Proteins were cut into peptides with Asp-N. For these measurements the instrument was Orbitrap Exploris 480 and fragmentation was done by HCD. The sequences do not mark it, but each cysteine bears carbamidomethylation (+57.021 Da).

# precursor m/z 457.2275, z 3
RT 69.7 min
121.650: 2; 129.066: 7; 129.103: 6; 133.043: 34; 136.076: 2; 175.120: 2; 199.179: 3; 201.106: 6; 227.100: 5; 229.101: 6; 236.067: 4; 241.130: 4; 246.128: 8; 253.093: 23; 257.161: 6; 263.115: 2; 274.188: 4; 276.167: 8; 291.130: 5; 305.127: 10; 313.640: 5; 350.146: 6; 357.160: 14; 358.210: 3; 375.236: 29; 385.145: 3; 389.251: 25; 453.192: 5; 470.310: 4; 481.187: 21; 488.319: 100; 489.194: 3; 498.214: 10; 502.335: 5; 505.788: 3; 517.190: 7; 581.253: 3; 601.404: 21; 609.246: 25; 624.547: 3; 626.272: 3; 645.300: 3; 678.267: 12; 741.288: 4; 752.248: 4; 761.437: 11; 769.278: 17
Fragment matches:
274.188  y2 +RV
375.236  y3 +T
488.319  y4 +L
601.404  y5 +I
761.437  y6 +C
253.093  b2 +DH
350.146  b3 +P
481.187  b4 +M
609.246  b5 +Q
305.127  b5^2
769.278  b6 +C
385.145  b6^2
257.161  y2-NH3
358.210  y3-NH3
470.310  y4-H2O
752.248  b6-NH3
453.192  a4
581.253  a5
201.106  internal PM-CO
229.101  internal PM
357.160  internal PMQ
517.190  internal PMQC
133.043  immonium C(cam)
First choice: DHPMQCILTRV [near certain]
Precursor mass error: -2.6 ppm; Matched intensity: 73%; Cleavages seen: 8 of 10; Measured neutral mass: 1368.661 Da; Order not fixed by the main ion series: D1-H2, R10-V11